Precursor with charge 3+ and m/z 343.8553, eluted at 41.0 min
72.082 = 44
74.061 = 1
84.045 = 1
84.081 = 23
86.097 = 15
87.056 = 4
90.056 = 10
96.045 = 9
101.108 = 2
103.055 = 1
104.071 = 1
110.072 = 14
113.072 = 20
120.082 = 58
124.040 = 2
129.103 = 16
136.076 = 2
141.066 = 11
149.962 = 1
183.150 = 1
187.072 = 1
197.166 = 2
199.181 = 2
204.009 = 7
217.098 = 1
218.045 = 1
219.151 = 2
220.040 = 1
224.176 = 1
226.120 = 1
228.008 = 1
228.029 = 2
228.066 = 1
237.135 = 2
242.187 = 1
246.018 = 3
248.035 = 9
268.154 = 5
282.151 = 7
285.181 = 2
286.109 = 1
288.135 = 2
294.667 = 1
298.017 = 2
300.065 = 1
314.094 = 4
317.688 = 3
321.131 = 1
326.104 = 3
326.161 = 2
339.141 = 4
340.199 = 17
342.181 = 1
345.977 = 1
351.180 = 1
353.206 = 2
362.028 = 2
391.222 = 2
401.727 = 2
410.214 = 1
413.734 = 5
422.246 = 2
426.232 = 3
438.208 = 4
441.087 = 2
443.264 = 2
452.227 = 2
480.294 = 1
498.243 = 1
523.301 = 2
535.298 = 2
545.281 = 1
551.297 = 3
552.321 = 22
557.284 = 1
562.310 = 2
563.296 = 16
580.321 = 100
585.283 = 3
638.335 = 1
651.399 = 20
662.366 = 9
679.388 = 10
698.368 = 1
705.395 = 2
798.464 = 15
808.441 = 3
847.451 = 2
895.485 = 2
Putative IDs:
1) KLSNHVFNA (very high)
Modified residues: none
Monoisotopic mass: 1028.5403 Da
Mass error: +3.6 ppm
Matched intensity: 65%
Bond coverage: 6 of 8
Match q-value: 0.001
Protein match: Serine/threonine-protein kinase RIO3 (RIOK3, O14730)
Position in protein: 197-205
Observed mass: 1028.544 Da
Peak identities:
72.082: imm(V)
84.081: imm(K-NH3)
86.097: imm(L/I)
87.056: imm(N)
90.056: y1
101.108: a1
110.072: imm(H)
120.082: imm(F)
187.072: y2-NH3
224.176: b2-H2O
237.135: int HV
242.187: b2
282.151: b5-NH3^2
321.131: int SNH-H2O
339.141: int SNH
340.199: b6^2
351.180: int NHV
413.734: b7^2
426.232: b4-NH3
438.208: int SNHV
443.264: b4
452.227: int LSNH
562.310: b5-H2O
563.296: b5-NH3
580.321: b5
651.399: a6
662.366: b6-NH3
679.388: b6
808.441: b7-H2O

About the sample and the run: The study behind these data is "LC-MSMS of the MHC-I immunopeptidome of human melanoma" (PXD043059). Species: Homo sapiens. Peptides analyzed as is, no protease digest. The spectra were recorded on orbitrap.